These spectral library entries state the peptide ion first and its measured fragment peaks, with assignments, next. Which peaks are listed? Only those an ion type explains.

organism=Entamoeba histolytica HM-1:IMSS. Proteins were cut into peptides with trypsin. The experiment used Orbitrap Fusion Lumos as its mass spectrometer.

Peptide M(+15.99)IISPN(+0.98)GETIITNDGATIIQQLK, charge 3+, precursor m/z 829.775
233.132,1000 [a2] 260.196,260 [y2]
261.127,734 [b2] 300.119,259 [internal SPN(+0.98)]
370.209,184 [internal IQQ] 371.228,224 [y3-NH3]
374.211,439 [b3] 388.255,233 [y3]
399.150,231 [internal PN(+0.98)GE] 461.242,271 [b4]
498.300,182 [y4-H2O] 516.316,407 [y4]
629.398,838 [y5] 742.484,336 [y6]
843.529,540 [y7] 859.383,254 [b8]
942.418,515 [b9-H2O] 960.432,417 [b9]
971.587,675 [y9] 1055.506,191 [b10-H2O]
1073.520,485 [b10] 1086.615,418 [y10]
1186.593,278 [b11] 1200.661,378 [y11]
1284.675,271 [y12-NH3] 1301.700,608 [y12]
Chance of being right: 90%

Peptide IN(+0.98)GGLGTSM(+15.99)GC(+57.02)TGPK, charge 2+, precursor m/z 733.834
171.113,77 [internal GL] 173.056,108 [internal N(+0.98)G]
201.123,55 [a2] 229.119,82 [b2]
230.077,484 [internal N(+0.98)GG] 244.166,95 [y2]
301.188,209 [y3] 315.167,554 [a4]
325.149,197 [b4-H2O] 343.161,363 [b4]
402.235,152 [y4] 428.250,274 [a5]
456.246,56 [b5] 497.212,120 [y10-H2O++]
562.263,61 [y5] 619.286,300 [y6]
645.292,55 [y14-CH4SO++] 668.285,98 [y14-H2O++]
677.291,88 [y14++] 701.835,138 [precursor-CH4SO++]
724.827,102 [precursor-H2O++] 766.320,131 [y7]
789.356,393 [y8-CH4SO] 853.352,409 [y8]
890.401,209 [y9-CH4SO] 936.393,64 [y9-H2O]
947.423,857 [y10-CH4SO] 954.399,221 [y9]
993.416,166 [y10-H2O] 1011.422,1000 [y10]
1117.527,128 [y12-CH4SO] 1124.506,71 [y11]
1174.549,136 [y13-CH4SO] 1181.529,120 [y12]
1238.552,124 [y13] 1353.574,164 [y14]
Chance of being right: 99%